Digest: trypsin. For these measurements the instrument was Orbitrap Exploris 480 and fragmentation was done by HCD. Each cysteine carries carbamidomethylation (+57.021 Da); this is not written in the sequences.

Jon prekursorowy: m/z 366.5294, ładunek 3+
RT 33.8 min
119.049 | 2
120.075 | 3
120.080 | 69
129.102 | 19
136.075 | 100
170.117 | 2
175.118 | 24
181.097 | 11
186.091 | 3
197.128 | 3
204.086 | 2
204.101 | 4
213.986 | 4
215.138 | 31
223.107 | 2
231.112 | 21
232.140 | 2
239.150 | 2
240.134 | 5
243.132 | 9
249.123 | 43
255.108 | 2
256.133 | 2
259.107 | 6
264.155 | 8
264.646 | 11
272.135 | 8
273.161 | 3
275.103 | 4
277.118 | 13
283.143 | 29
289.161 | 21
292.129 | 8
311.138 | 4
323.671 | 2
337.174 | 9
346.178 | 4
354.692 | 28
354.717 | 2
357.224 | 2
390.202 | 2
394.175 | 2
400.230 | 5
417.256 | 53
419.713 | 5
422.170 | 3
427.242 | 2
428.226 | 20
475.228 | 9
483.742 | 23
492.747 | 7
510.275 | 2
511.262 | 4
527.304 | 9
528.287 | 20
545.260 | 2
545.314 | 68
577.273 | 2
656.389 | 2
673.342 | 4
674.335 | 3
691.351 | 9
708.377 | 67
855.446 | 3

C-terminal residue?
Arginine (R)

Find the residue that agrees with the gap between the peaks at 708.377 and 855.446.
The peaks are 147.069 apart, matching phenylalanine (F) with residue mass 147.068.

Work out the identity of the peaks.
mz,ion
175.118,y1 +R
289.161,y2 +N
417.256,y3 +K
545.314,y4 +Q
273.161,y4++
708.377,y5 +Y
354.692,y5++
855.446,y6 +F
428.226,y6++
492.747,y7++ +E
243.132,b2 +LE
390.202,b3 +F
272.135,y2-NH3
400.230,y3-NH3
527.304,y4-H2O
528.287,y4-NH3
264.646,y4-NH3++
691.351,y5-NH3
346.178,y5-NH3++
419.713,y6-NH3++
483.742,y7-H2O++
215.138,a2
249.123,internal EF-CO
259.107,internal EF-H2O
277.118,internal EF
283.143,internal FY-CO
292.129,internal YQ
311.138,internal FY
120.080,imm. F
136.075,imm. Y

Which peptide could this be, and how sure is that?
LEFYQKNR
Assignment confidence: firm, 99%

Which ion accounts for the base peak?
The ion imm. Y gives the peak at m/z 136.075; it corresponds to the immonium ion of tyrosine.

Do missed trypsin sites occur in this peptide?
No cut occurred after K6, so the count is 1.

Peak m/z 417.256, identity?
The ion y3 accounts for m/z 417.256: the last 3 residues (KNR), charge 1+.

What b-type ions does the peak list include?
b2 and b3.